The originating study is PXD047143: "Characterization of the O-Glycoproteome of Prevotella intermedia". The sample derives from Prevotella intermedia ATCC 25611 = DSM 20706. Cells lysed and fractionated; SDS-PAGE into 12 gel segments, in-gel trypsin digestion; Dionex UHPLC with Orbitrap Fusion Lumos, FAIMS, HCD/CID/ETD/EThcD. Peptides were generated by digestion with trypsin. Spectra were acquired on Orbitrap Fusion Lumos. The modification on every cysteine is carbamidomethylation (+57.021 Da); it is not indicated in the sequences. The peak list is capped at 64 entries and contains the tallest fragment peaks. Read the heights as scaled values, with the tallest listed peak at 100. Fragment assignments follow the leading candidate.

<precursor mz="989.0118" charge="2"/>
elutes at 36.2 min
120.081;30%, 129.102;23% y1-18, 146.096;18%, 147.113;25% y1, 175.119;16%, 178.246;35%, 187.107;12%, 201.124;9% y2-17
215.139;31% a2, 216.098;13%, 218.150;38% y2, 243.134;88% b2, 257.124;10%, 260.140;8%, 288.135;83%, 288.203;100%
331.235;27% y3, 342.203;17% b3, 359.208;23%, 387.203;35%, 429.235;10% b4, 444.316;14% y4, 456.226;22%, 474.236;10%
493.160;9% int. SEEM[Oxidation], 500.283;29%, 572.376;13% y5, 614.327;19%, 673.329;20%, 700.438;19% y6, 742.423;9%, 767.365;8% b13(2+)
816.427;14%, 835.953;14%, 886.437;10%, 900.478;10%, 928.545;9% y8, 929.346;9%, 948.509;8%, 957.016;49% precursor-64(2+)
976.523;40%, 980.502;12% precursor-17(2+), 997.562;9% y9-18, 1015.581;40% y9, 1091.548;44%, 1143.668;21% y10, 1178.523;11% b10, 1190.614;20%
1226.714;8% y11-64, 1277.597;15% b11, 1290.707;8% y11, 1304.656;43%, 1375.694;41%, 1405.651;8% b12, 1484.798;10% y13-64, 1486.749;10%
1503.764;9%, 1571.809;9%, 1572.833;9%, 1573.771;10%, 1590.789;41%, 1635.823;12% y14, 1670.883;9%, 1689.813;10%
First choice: IEVSEEM[Oxidation]KSEVQQLLAK
Match confidence: 99%
Modifications: oxidation on M7 | Elemental formula: C84H145N21O31S | Explained intensity: 39% | Bonds covered: 14 of 16 | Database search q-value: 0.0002